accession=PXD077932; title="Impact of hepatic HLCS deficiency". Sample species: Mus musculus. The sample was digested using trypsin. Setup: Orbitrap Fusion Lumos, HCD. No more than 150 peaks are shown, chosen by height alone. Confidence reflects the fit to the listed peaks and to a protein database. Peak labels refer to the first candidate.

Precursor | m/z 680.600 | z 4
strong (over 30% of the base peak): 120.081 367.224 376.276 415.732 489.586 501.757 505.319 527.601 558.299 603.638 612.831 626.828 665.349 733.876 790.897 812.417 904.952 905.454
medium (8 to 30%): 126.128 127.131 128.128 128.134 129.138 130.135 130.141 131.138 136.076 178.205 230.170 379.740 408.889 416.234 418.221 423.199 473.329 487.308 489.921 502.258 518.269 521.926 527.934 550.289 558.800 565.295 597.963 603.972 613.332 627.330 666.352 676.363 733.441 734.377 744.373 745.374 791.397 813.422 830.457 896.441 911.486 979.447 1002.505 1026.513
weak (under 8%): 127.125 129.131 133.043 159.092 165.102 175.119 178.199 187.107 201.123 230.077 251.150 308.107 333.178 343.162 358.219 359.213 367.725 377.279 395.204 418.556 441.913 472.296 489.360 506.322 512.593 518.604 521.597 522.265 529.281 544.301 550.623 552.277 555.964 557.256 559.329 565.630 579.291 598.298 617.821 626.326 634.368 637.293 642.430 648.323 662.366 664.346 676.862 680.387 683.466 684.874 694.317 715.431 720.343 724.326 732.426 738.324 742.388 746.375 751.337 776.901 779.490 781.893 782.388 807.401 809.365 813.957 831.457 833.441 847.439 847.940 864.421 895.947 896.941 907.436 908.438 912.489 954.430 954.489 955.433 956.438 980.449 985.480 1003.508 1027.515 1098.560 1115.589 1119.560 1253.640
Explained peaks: y1 = 376.276, y2 = 505.319, y3 = 665.349, y3++ = 333.178, y4 = 812.417, y5 = 911.486, y6 = 1026.513, y8 = 1253.640, b1 = 359.213, b2 = 472.296, b3 = 559.329, b4 = 715.431, b4++ = 358.219, b5 = 830.457, b5++ = 415.732, b7 = 1002.505, b7++ = 501.757, b8 = 1115.589, b8++ = 558.299, b9++ = 626.828, b9+++ = 418.221, b10++ = 676.363, b11++ = 733.876, b11+++ = 489.586, b12++ = 790.897, b12+++ = 527.601, b13++ = 847.439, b13+++ = 565.295, b14++ = 904.952, b14+++ = 603.638, b15++ = 954.489, y2-H2O = 487.308, y3-NH3 = 648.323, y13-NH3++ = 908.438, b7-NH3 = 985.480, b8-NH3 = 1098.560, b9-H2O++ = 617.821, b12-H2O++ = 781.893, b12-NH3++ = 782.388, b14-H2O++ = 895.947, b14-NH3++ = 896.441, internal LS = 201.123, internal DN = 230.077, internal LH = 251.150, internal FC(+57.02) = 308.107, internal DNI = 343.162, internal GDLH = 423.199, immonium F = 120.081, immonium C(cam) = 133.043, intact tag = 230.170, reporter ion = 126.128, reporter ion = 127.125, reporter ion = 127.131, reporter ion = 128.128, reporter ion = 128.134, reporter ion = 129.131, reporter ion = 129.138, reporter ion = 130.135, reporter ion = 130.141, reporter ion = 131.138, y1 isotope = 377.279, b5++ isotope = 416.234, b9+++ isotope = 418.556, b11+++ isotope = 489.921, b7++ isotope = 502.258, y2 isotope = 506.322, b12+++ isotope = 527.934, b8++ isotope = 558.800, b13+++ isotope = 565.630, b14+++ isotope = 603.972, b9++ isotope = 627.330, y3 isotope = 666.352, b10++ isotope = 676.862, b11++ isotope = 734.377, b12++ isotope = 791.397, y4 isotope = 813.422, b5 isotope = 831.457, b13++ isotope = 847.940, b14-NH3++ isotope = 896.941, b14++ isotope = 905.454, y5 isotope = 912.489, b7 isotope = 1003.508, y6 isotope = 1027.515
Likeliest peptide: (+229.16)-ELSRN(+0.98)GDLHVDNIDVFC(+57.02)EK(+229.16)
Assignment confidence: 0.99
Elemental formula: C111[13C]8H189N29[15N]2O39S
Theoretical neutral mass: 2718.3689 Da
Cleavages seen: 17 of 18
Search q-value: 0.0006
From protein: Probable imidazolonepropionase (Amdhd1, Q9DBA8)
Precursor neutral mass: 2718.371 Da
Order not shown by the fragments: G6-D7